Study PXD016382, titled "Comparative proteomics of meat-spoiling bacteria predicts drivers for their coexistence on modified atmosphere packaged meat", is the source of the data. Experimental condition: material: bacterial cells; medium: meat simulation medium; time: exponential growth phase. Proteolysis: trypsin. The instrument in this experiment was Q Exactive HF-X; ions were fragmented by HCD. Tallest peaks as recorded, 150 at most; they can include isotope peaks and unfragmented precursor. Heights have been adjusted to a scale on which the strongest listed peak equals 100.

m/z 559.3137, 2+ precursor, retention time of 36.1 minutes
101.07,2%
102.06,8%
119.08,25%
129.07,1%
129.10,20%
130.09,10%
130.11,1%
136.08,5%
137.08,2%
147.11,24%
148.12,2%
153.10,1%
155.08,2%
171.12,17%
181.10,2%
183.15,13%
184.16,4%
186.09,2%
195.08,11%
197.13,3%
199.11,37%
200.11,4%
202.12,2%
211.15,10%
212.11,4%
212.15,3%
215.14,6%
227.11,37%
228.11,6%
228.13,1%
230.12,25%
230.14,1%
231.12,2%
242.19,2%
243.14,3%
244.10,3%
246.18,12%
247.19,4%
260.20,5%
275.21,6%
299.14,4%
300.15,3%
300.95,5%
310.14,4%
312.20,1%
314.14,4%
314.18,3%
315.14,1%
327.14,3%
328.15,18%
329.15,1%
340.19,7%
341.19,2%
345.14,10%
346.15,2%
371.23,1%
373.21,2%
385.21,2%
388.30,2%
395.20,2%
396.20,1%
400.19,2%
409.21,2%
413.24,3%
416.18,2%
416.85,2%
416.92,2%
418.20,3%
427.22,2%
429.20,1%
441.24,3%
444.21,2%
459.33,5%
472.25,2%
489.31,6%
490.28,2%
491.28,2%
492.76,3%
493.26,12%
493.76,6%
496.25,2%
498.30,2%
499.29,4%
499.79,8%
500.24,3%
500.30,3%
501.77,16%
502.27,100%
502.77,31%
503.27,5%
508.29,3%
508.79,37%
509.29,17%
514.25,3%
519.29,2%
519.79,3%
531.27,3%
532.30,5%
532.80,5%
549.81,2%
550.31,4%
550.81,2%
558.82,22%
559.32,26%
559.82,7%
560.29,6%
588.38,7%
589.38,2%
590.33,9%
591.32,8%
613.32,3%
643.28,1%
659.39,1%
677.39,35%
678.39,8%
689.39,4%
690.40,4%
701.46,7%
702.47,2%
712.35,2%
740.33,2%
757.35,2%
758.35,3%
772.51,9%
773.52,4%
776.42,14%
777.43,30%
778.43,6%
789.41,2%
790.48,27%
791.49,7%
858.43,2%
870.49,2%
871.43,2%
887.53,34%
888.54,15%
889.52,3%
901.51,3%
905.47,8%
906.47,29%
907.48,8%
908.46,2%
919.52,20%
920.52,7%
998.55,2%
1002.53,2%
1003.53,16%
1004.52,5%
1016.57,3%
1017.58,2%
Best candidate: TPEISTTQIK - 0.99
PTMs: none; Chemical formula: C48H84N12O18; Theoretical neutral mass: 1116.6027 Da; Precursor error: +9.1 ppm; Backbone bonds with an ion: 6 of 9; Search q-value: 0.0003; Observed mass: 1116.613 Da; Residues the ladder does not order: S5-Q8
Assignments: 101.07: imm(Q), 102.06: imm(E), 129.10: y_1-H2O, 130.09: y_1-NH3, 130.11: y_1-H2O M+1, 147.11: y_1, 148.12: y_1 M+1, 171.12: a_2, 181.10: b_2-H2O, 199.11: b_2, 200.11: b_2 M+1, 242.19: y_2-H2O, 260.20: y_2, 310.14: b_3-H2O, 328.15: b_3, 329.15: b_3 M+1, 340.19: internal PEI, 341.19: internal PEI M+1, 371.23: y_3-NH3, 413.24: a_4, 418.20: internal STTQ, 427.22: internal PEIS, 441.24: b_4, 499.79: y_9-H2O^2, 508.79: y_9^2, 509.29: y_9^2 M+1, 550.31: p-H2O^2, 550.81: p-H2O^2 M+1, 559.32: p^2, 559.82: p^2 M+1, 659.39: y_6-H2O, 677.39: y_6, 678.39: y_6 M+1, 790.48: y_7, 791.49: y_7 M+1, 858.43: b_8, 901.51: y_8-H2O, 919.52: y_8, 920.52: y_8 M+1, 1016.57: y_9, 1017.58: y_9 M+1